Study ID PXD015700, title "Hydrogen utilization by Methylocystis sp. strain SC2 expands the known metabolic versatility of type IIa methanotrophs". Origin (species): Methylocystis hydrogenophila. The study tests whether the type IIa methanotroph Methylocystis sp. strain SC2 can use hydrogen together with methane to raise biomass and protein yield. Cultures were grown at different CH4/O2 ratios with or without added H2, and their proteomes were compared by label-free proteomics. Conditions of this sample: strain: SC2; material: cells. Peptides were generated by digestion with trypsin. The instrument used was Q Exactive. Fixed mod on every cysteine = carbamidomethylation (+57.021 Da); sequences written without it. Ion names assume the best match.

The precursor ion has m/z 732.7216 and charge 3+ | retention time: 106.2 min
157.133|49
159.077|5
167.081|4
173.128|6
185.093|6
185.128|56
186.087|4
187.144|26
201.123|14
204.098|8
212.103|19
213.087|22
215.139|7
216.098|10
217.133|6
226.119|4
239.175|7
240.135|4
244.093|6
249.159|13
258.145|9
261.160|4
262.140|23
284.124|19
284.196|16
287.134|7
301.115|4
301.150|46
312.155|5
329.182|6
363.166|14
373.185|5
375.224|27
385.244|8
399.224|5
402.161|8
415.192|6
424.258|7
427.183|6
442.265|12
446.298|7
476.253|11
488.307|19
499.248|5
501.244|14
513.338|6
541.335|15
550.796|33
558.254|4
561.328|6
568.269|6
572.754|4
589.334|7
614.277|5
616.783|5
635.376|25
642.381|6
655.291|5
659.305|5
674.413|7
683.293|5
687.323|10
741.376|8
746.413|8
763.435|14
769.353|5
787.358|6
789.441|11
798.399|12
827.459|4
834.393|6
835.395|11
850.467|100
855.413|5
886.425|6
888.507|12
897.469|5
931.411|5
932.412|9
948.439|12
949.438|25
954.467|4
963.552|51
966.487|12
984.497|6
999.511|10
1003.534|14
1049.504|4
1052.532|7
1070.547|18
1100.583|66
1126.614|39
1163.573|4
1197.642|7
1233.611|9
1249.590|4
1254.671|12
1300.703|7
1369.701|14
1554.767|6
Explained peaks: 262.140 y2 +DK | 375.224 y3 +L | 488.307 y4 +L | 635.376 y5 +F | 763.435 y6 +Q | 850.467 y7 +S | 963.552 y8 +L | 1126.614 y9 +Y | 1197.642 y10 +A | 1254.671 y11 +G | 1369.701 y12 +D | 1554.767 y14 +GQ | 185.128 b2 +AL | 284.196 b3 +V | 385.244 b4 +T | 442.265 b5 +G | 541.335 b6 +V | 642.381 b7 +T | 827.459 b9 +GQ | 999.511 b11 +DG | 1070.547 b12 +A | 1233.611 b13 +Y | 746.413 y6-NH3 | 424.258 b5-H2O | 1052.532 b12-H2O | 157.133 a2 | 513.338 a6 | 159.077 internal TG | 173.128 internal VT-CO | 186.087 internal GQ | 201.123 internal VT | 216.098 internal SQ | 240.135 internal VTG-H2O | 244.093 internal QD | 258.145 internal VTG | 261.160 internal FL | 287.134 internal TGQ | 301.115 internal GQD | 329.182 internal LSQ | 363.166 internal SQF | 402.161 internal TGQD | 476.253 internal LSQF
Interpretation: ALVTGVTGQDGAYLSQFLLDK 0.99
Mods: none | Chemical formula: C99H158N24O32 | Monoisotopic mass: 2195.1474 Da | Precursor error: -2.0 ppm | Matched intensity: 53% | Bond coverage: 17 of 20